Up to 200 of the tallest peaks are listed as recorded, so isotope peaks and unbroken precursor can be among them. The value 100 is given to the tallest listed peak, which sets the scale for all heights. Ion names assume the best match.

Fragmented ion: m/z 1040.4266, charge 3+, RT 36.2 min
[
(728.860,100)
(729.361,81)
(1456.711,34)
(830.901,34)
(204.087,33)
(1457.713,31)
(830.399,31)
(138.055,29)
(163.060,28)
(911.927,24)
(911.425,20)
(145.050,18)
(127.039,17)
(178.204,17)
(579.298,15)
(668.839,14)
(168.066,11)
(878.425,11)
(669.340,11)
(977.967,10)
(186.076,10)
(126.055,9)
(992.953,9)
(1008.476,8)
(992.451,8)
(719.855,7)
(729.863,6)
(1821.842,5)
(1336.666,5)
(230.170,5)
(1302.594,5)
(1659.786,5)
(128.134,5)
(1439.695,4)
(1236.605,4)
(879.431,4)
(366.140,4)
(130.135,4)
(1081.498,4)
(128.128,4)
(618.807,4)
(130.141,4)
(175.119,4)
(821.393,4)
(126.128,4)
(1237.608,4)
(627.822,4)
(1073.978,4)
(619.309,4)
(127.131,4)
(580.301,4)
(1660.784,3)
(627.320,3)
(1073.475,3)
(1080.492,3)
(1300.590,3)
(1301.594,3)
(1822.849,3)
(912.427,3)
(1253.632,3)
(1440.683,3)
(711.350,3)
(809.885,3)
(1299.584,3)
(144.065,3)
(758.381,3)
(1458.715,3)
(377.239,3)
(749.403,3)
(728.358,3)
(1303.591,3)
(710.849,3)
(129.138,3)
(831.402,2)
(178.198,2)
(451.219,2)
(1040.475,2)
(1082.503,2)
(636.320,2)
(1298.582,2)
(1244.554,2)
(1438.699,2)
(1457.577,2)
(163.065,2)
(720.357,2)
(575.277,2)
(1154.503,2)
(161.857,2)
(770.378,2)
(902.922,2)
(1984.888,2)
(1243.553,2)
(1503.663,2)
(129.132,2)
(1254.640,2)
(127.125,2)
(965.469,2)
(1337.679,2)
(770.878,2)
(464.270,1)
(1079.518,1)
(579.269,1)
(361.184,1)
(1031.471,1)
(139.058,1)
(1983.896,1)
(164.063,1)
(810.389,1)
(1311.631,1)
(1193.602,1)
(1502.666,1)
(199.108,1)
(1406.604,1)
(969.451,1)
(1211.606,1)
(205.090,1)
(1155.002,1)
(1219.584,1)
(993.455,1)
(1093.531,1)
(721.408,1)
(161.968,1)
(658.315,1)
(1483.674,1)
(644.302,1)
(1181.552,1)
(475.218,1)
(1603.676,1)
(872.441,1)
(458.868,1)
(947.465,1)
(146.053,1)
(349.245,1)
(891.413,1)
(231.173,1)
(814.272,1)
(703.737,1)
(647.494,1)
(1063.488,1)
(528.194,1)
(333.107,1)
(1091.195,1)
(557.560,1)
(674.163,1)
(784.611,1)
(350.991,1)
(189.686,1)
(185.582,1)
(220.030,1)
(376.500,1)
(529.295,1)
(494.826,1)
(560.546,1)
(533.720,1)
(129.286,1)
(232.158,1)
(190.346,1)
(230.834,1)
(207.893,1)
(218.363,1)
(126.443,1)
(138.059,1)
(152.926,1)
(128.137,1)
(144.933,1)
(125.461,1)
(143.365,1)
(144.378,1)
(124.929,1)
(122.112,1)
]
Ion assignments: y1 (175.119), b1 (377.239), b2 (464.270), b3 (579.298), b4 (636.320), b5 (749.403), b7 (965.469), b8 (1079.518), y6-NH3 (658.315), b7-H2O (947.465), a1 (349.245), a5 (721.408), oxonium HexNAc fragment (138.055), oxonium HexNAc fragment (144.065), oxonium HexNAc-2H2O (168.066), oxonium HexNAc-H2O (186.076), oxonium HexNAc (204.087), oxonium HexHexNAc (366.140), Y0 2+ (627.320), Y1 2+ (728.860), Y2 2+ (830.399), Y3 2+ (911.425), Y4 2+ (992.451), Y5 2+ (1073.475), Y0 (1253.632), Y1 (1456.711), Y2 (1659.786), Y3 (1821.842), Y4 (1983.896), tag ion (230.170), tag reporter (126.128), tag reporter (127.125), tag reporter (127.131), tag reporter (128.128), tag reporter (128.134), tag reporter (128.137), tag reporter (129.132), tag reporter (129.138), tag reporter (130.135), tag reporter (130.141), oxonium HexNAc fragment isotope (139.058), oxonium HexNAc isotope (205.090), tag ion isotope (231.173), b3 isotope (580.301), Y0 2+ isotope (627.822), Y1 2+ isotope (729.361), Y1 2+ 2nd isotope (729.863), Y2 2+ isotope (830.901), Y2 2+ 2nd isotope (831.402), Y3 2+ isotope (911.927), Y3 2+ 2nd isotope (912.427), Y4 2+ isotope (992.953), Y4 2+ 2nd isotope (993.455), Y5 2+ isotope (1073.978), Y0 isotope (1254.640), Y1 isotope (1457.713), Y1 2nd isotope (1458.715), Y2 isotope (1660.784), Y3 isotope (1822.849), Y4 isotope (1984.888)
Putative peptide: [TMT6plex]-FSDGLESN[Glycan:HexNAc2Hex9]R via the M+1 peak (prob. 90%)
Modifications: a TMT 6/10/11-plex tag on the N-terminus and an N-glycan of composition HexNAc2Hex9 on N8; Formula: C120[13C]4H201N16[15N]O74; Theoretical neutral mass: 3117.2592 Da; Intensity explained: 65%; Order not shown by the fragments: E6-S7

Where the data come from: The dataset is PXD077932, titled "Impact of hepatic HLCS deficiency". The analysed material came from Mus musculus. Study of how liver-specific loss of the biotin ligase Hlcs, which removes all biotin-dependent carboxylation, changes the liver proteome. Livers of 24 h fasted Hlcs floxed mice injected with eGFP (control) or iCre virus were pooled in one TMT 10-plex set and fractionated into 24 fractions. The sample: run type: fraction series; material: liver; genotype: Hlcs floxed; time: 24 h fasted; tmt mix: eGFP-injected control and iCre-injected Hlcs liver knockout; fraction: 24. enzyme=trypsin. Which instrument and fragmentation? Orbitrap Fusion Lumos and HCD.